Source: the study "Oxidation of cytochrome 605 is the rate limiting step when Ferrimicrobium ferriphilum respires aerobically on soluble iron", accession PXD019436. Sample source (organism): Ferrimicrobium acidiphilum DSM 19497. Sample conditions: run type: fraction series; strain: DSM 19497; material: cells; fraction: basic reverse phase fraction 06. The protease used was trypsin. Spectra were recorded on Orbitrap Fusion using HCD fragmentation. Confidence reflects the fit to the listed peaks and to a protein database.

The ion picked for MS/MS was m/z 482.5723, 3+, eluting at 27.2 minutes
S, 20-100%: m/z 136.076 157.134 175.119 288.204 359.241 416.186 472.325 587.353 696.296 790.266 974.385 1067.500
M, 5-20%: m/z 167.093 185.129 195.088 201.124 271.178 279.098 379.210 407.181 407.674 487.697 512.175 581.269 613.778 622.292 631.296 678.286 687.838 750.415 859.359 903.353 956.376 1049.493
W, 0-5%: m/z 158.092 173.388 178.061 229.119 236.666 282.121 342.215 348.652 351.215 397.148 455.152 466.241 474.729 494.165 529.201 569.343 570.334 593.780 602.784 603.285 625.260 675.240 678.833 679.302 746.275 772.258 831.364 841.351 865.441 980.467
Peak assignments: y1 = 175.119, y2 = 288.204, y3 = 359.241, y4 = 472.325, y4++ = 236.666, y5 = 587.353, y6 = 750.415, y7 = 865.441, y8 = 980.467, y9 = 1067.500, y10++ = 602.784, y11++ = 631.296, y12++ = 687.838, b2 = 185.129, b4 = 379.210, b5 = 466.241, b6 = 581.269, b7 = 696.296, b7++ = 348.652, b8 = 859.359, b9 = 974.385, b9++ = 487.697, y1-NH3 = 158.092, y2-NH3 = 271.178, y3-NH3 = 342.215, y5-H2O = 569.343, y9-H2O = 1049.493, y10-H2O++ = 593.780, y11-H2O++ = 622.292, y12-H2O++ = 678.833, b7-H2O = 678.286, b8-H2O = 841.351, b9-H2O = 956.376, a2 = 157.134, a4 = 351.215, a8 = 831.364, internal-GH-CO = 167.093, internal-GH = 195.088, internal-DL-CO = 201.124, internal-DL = 229.119, internal-DY = 279.098, internal-GHS = 282.121, internal-GHSD = 397.148, internal-HSDD = 455.152, imm(Y) = 136.076, y10++ iso1 = 603.285
Matches:
  AIGHSDDYDLALR (99%)
Mods: none; Elemental formula: C62H96N18O22; Monoisotopic mass: 1444.6947 Da; Mass error: +0.3 ppm; Intensity explained: 84%; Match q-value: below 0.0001; Source protein: Transaldolase (tal, A0A0D8FYC5); Specificity: one end was not made by the enzyme; Residues the ladder does not order: none